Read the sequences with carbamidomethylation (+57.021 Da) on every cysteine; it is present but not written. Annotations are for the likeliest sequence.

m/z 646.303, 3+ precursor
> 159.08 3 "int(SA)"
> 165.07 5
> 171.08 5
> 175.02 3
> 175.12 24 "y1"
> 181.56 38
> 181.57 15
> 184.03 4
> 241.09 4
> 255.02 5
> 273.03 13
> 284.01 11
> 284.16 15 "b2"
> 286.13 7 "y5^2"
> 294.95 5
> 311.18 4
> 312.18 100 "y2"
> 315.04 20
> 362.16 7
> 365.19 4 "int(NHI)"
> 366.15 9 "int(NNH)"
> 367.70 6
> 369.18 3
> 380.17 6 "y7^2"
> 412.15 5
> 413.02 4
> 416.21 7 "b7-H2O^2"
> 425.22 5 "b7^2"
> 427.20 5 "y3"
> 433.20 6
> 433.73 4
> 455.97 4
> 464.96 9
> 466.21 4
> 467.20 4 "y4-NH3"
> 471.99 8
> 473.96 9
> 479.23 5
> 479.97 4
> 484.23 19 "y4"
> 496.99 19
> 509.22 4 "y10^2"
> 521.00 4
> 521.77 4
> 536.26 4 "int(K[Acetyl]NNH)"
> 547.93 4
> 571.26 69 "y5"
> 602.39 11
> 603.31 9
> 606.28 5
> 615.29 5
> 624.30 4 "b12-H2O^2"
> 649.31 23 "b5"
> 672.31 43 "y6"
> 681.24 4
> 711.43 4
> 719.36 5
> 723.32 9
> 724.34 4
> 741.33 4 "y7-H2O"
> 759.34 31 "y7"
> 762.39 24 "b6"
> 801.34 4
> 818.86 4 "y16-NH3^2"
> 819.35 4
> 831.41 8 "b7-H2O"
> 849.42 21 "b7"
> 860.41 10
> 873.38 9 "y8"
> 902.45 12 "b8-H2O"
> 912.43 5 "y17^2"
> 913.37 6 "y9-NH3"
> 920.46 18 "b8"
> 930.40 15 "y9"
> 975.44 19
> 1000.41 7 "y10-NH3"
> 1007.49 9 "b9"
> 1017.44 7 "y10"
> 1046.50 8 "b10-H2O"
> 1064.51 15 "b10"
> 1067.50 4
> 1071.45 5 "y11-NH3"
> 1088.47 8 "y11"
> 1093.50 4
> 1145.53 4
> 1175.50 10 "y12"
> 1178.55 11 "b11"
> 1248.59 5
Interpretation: [Acetyl]-AK[Acetyl]NNHISASGNSTSGDHR (confidence 99%)
Monoisotopic mass: 1935.8783 Da | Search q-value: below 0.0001 | Protein: Low affinity vacuolar monovalent cation/H(+) antiporter (VNX1, P42839) | Protein positions: 2-19 | Observed mass: 1935.887 Da

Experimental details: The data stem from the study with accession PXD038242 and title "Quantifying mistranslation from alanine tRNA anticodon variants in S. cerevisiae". This one is from Saccharomyces cerevisiae. Conditions of this sample: material: cells; medium: medium lacking leucine and uracil. Proteolysis was carried out with trypsin. MS/MS on Orbitrap Eclipse, fragmentation by HCD.